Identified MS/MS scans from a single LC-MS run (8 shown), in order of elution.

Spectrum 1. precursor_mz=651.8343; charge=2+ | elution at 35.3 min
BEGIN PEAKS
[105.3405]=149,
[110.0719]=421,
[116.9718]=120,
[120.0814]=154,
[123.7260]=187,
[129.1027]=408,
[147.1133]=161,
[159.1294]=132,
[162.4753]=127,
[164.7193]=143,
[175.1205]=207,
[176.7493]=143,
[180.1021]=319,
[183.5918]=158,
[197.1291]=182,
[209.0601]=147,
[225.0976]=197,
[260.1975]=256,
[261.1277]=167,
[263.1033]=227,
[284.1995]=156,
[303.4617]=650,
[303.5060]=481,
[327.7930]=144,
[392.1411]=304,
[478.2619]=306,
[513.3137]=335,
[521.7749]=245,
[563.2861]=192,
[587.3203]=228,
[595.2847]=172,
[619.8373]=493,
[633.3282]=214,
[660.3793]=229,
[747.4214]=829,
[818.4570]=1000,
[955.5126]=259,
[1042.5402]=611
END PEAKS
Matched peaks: 110.0719 [imm(H)]; 120.0814 [imm(F)]; 175.1205 [y1]; 197.1291 [b2-CH4SO]; 225.0976 [SH internal]; 261.1277 [b2]; 478.2619 [y8^2]; 513.3137 [y4]; 521.7749 [y9^2]; 595.2847 [y10^2]; 619.8373 [precursor-CH4SO^2]; 660.3793 [y5]; 747.4214 [y6]; 818.4570 [y7]; 955.5126 [y8]; 1042.5402 [y9]
Plausible peptides:
- IM[Oxidation]SHASFPQLR | almost certain
Mods: oxidation on M2
Molecular formula: C57H91N17O16S
Cleavages seen: 8 of 10
Order taken from the database: P8-L10

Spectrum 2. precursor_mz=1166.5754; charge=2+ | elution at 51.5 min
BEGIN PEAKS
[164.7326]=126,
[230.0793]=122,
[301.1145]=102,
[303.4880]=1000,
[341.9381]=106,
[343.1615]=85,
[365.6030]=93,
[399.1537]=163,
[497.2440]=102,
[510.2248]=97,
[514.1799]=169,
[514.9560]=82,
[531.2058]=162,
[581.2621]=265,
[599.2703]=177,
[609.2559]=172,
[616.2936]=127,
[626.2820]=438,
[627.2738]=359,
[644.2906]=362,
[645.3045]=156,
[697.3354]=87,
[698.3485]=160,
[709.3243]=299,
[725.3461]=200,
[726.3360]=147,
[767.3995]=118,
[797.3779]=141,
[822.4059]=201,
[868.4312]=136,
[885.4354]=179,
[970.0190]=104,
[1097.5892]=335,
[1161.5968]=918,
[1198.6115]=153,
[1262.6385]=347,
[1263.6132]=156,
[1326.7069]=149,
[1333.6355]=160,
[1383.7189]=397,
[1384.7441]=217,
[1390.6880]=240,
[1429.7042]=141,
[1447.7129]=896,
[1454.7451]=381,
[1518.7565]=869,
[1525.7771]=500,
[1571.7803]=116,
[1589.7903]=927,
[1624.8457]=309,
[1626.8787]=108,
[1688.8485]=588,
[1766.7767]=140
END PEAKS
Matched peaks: 230.0793 [DN internal]; 301.1145 [ADN internal]; 343.1615 [DNI internal]; 399.1537 [b4-H2O]; 510.2248 [y4]; 514.1799 [b5-NH3]; 531.2058 [b5]; 581.2621 [y5]; 616.2936 [a6]; 626.2820 [b6-H2O]; 644.2906 [b6]; 709.3243 [y6]; 725.3461 [b7-H2O]; 726.3360 [b7-NH3]; 797.3779 [b8-NH3]; 822.4059 [y7]; 885.4354 [b9]; 1097.5892 [y10-CH4SO]; 1161.5968 [y10]; 1262.6385 [y11]; 1383.7189 [y14-CH4SO]; 1390.6880 [y13]; 1429.7042 [y14-H2O]; 1447.7129 [y14]; 1454.7451 [y15-CH4SO]; 1518.7565 [y15]; 1571.7803 [y16-H2O]; 1589.7903 [y16]; 1688.8485 [y17]
Plausible peptides:
- ETADNIVAAGGATPLELQADM[Oxidation]TK | almost certain
Mods: oxidation on M21
Molecular formula: C97H162N26O38S
Cleavages seen: 12 of 22
Order taken from the database: E1-N5, G11-A12, P14-E16, D20-K23

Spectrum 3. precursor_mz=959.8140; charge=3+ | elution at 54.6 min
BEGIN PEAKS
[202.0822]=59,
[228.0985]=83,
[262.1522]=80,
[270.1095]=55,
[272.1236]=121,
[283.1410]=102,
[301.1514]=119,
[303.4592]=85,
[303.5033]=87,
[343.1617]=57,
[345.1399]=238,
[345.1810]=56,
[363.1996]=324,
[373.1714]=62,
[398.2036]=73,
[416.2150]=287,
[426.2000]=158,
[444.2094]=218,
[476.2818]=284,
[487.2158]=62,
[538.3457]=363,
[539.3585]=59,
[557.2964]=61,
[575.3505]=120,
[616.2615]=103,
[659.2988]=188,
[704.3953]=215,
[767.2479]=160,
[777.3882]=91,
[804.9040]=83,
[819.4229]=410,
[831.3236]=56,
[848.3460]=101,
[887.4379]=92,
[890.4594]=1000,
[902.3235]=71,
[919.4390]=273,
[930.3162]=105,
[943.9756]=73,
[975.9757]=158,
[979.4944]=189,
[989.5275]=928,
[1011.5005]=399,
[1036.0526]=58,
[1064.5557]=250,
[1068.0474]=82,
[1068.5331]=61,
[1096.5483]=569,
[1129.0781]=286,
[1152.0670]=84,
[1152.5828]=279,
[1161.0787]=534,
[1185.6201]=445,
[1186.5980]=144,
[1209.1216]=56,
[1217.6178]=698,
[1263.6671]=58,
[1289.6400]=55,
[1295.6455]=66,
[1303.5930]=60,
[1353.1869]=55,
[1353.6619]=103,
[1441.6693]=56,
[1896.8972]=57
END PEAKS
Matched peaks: 270.1095 [b3-H2O]; 272.1236 [DGV internal]; 343.1617 [IGGD internal]; 345.1399 [b4]; 373.1714 [TDGV internal]; 416.2150 [a5]; 426.2000 [b5-H2O]; 444.2094 [b5]; 538.3457 [y4]; 557.2964 [b6]; 804.9040 [y13^2]; 887.4379 [y16-CH4SO^2]; 919.4390 [y16^2]; 943.9756 [y17-CH4SO^2]; 975.9757 [y17^2]; 979.4944 [y18-CH4SO^2]; 1011.5005 [y18^2]; 1064.5557 [y20-CH4SO^2]; 1068.0474 [y19^2]; 1096.5483 [y20^2]; 1129.0781 [y21-CH4SO^2]; 1152.0670 [y21-H2O^2]; 1161.0787 [y21^2]; 1185.6201 [y22-CH4SO^2]; 1209.1216 [y22-NH3^2]; 1217.6178 [y22^2]; 1263.6671 [y24-CH4SO^2]; 1289.6400 [y11]; 1295.6455 [y24^2]; 1353.1869 [y25^2]
Plausible peptides:
- ATDGVIEGIAIGGDRYPGSTFM[Oxidation]DHILR | almost certain
Mods: oxidation on M22
Molecular formula: C125H197N35O41S
Cleavages seen: 13 of 26
Order taken from the database: A1-T2, G12-D14, R15-Y16, P17-D23, H24-R27

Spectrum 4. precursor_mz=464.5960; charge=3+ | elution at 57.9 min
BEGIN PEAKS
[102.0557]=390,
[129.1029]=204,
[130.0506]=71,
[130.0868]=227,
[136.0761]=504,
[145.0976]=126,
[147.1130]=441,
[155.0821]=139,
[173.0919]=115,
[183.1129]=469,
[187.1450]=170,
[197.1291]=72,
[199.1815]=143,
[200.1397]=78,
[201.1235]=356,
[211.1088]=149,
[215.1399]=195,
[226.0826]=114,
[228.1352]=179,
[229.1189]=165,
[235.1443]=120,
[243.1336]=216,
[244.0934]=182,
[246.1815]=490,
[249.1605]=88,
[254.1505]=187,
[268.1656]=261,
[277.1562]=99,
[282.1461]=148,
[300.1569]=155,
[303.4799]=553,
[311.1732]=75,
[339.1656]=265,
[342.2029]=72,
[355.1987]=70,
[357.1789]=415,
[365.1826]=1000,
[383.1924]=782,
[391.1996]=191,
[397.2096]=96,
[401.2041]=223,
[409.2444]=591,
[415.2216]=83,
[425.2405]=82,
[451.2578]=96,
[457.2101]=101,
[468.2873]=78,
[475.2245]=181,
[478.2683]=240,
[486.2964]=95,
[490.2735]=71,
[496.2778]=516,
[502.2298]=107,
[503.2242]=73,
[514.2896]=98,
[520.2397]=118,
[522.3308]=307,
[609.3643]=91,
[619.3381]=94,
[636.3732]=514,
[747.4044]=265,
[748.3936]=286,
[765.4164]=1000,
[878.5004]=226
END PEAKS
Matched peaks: 102.0557 [a1]; 129.1029 [y1-H2O]; 130.0868 [y1-NH3]; 136.0761 [imm(Y)]; 145.0976 [AT-CO internal]; 147.1130 [y1]; 155.0821 [AT-H2O internal]; 173.0919 [AT internal]; 187.1450 [TL-CO internal]; 197.1291 [TL-H2O internal]; 200.1397 [NL-CO internal]; 201.1235 [a2]; 211.1088 [b2-H2O]; 215.1399 [TL internal]; 226.0826 [EN-H2O internal]; 228.1352 [NL internal]; 229.1189 [b2]; 243.1336 [IE internal]; 244.0934 [EN internal]; 246.1815 [y2]; 249.1605 [LY-CO internal]; 277.1562 [LY internal]; 282.1461 [b3-H2O]; 300.1569 [b3]; 339.1656 [IEN-H2O internal]; 357.1789 [IEN internal]; 383.1924 [b4-H2O]; 391.1996 [NLY internal]; 401.2041 [b4]; 409.2444 [y3]; 486.2964 [a5]; 496.2778 [b5-H2O]; 514.2896 [b5]; 520.2397 [ENLY internal]; 522.3308 [y4]; 609.3643 [b6-H2O]; 636.3732 [y5]; 747.4044 [y6-H2O]; 748.3936 [y6-NH3]; 765.4164 [y6]; 878.5004 [y7]
Plausible peptides:
- EVATLIENLYVK | almost certain
Mods: none
Molecular formula: C64H106N14O20
Cleavages seen: 10 of 11
Order taken from the database: E1-V2

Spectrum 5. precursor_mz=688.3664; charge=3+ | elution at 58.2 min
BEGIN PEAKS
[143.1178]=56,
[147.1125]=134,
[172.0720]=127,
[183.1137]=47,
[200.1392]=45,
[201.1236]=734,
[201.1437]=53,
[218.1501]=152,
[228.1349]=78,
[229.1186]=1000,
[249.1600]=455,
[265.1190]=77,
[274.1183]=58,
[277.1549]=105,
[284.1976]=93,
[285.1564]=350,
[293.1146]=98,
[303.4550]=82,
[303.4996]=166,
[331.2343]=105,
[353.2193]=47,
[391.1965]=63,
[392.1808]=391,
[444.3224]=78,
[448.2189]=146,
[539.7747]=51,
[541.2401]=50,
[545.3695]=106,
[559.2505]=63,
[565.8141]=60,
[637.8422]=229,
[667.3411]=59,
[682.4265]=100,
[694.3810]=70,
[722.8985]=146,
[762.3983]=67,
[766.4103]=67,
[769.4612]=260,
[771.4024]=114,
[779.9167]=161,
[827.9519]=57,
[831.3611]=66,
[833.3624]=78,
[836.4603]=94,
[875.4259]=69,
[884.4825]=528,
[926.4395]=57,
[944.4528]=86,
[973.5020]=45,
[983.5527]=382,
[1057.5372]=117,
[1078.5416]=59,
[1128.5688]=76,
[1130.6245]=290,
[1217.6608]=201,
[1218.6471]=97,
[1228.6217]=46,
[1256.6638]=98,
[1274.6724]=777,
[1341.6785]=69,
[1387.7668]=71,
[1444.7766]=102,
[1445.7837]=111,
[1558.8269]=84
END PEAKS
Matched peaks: 147.1125 [y1]; 172.0720 [NG internal]; 200.1392 [y2-H2O]; 201.1236 [a2]; 218.1501 [y2]; 228.1349 [IN internal]; 229.1186 [b2]; 249.1600 [YI-CO internal]; 265.1190 [EY-CO internal]; 277.1549 [YI internal]; 285.1564 [ING internal]; 293.1146 [EY internal]; 331.2343 [y3]; 391.1965 [YIN internal]; 392.1808 [b3]; 444.3224 [y4]; 448.2189 [YING internal]; 545.3695 [y5]; 565.8141 [y10^2]; 637.8422 [y12^2]; 682.4265 [y6]; 694.3810 [y13^2]; 722.8985 [y14^2]; 769.4612 [y7]; 771.4024 [b7-H2O]; 779.9167 [y15^2]; 827.9519 [y16-NH3^2]; 836.4603 [y16^2]; 884.4825 [y8]; 973.5020 [y18-H2O^2]; 983.5527 [y9]; 1130.6245 [y10]; 1217.6608 [y11]; 1256.6638 [y12-H2O]; 1274.6724 [y12]; 1387.7668 [y13]; 1444.7766 [y14]; 1445.7837 [y14 isotope]; 1558.8269 [y15]
Plausible peptides:
- VEYINGLGSFVDSHTLLAK | almost certain
Mods: none
Molecular formula: C94H147N23O29
Cleavages seen: 17 of 18
Order taken from the database: V1-E2

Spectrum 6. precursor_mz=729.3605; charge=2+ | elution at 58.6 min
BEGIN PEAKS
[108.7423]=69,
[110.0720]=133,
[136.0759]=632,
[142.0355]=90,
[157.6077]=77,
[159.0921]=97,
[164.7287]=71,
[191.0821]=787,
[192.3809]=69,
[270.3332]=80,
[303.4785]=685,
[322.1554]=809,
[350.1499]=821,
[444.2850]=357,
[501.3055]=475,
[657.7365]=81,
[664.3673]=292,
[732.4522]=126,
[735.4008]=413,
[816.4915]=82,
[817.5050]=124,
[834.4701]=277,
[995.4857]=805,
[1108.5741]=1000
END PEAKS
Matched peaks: 136.0759 [imm(Y)]; 159.0921 [imm(W)]; 322.1554 [a2]; 350.1499 [b2]; 444.2850 [y4]; 501.3055 [y5]; 664.3673 [y6]; 735.4008 [y7]; 834.4701 [y8]; 995.4857 [y9]; 1108.5741 [y10]
Plausible peptides:
- YWLC[+58.0055]VAYGPSIK | highly likely

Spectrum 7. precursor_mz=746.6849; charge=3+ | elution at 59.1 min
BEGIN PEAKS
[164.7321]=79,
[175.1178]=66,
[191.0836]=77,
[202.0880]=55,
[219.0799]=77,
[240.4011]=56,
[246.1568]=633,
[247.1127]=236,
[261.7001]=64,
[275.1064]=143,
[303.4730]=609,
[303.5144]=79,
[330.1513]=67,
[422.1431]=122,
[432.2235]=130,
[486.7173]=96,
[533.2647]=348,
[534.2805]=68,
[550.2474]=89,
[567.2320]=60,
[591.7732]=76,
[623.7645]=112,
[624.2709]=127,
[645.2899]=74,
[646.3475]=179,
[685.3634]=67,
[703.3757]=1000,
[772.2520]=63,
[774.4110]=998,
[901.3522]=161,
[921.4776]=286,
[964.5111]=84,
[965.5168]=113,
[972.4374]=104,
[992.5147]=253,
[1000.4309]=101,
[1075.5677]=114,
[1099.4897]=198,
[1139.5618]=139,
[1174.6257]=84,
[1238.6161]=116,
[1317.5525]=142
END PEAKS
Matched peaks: 175.1178 [y1]; 191.0836 [M[+15.9949]A-CO internal]; 219.0799 [M[+15.9949]A internal]; 246.1568 [y2]; 247.1127 [a2]; 275.1064 [b2]; 422.1431 [b3]; 432.2235 [y4]; 533.2647 [y5]; 550.2474 [b9^2]; 623.7645 [b10^2]; 624.2709 [b10^2 isotope]; 646.3475 [y6]; 685.3634 [y7-H2O]; 703.3757 [y7]; 774.4110 [y8]; 901.3522 [b7]; 921.4776 [y9]; 992.5147 [y10]; 1000.4309 [b8]; 1099.4897 [b9]; 1139.5618 [y11]; 1174.6257 [y12-CH4SO]; 1238.6161 [y12]; 1317.5525 [b11]
Plausible peptides:
- IC[+58.0055]M[+15.9949]LDNHVVM[+15.9949]AFAGLTADAR | highly likely

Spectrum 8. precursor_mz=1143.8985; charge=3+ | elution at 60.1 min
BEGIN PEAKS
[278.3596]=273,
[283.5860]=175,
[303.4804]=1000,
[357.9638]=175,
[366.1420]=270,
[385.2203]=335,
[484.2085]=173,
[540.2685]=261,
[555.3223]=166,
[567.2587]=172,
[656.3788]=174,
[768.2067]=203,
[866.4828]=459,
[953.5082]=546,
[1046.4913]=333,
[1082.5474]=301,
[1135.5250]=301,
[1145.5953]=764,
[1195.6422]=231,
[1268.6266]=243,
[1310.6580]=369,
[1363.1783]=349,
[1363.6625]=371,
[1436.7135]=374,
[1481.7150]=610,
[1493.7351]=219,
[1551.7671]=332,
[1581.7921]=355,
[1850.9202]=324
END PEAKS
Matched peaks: 385.2203 [y3]; 484.2085 [PEQE internal]; 540.2685 [b5-H2O]; 555.3223 [y5]; 866.4828 [y8]; 953.5082 [y9]; 1082.5474 [y10]; 1195.6422 [y11]; 1310.6580 [y12]; 1363.1783 [y25^2]; 1436.7135 [y26^2]; 1481.7150 [y14]; 1493.7351 [b13]
Plausible peptides:
- ELDSLFSFATRPEQEVVGNDLESPDVAVHTK | highly likely
Mods: none
Molecular formula: C150H233N39O53
Cleavages seen: 11 of 30
Order taken from the database: E1-L5, S7-E13, Q14-V17, G18-N19, P24-V26, A27-V28, H29-K31

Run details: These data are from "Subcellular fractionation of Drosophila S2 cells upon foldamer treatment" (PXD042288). The sample originates from Drosophila melanogaster. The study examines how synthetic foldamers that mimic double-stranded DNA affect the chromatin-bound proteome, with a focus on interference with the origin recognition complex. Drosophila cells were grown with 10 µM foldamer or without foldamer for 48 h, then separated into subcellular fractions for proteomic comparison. Recorded for this sample: material: cultured cells; medium: Schneider's Drosophila medium; time: 48 h. The proteins had been digested by trypsin. Run on Q Exactive HF, fragmented with HCD.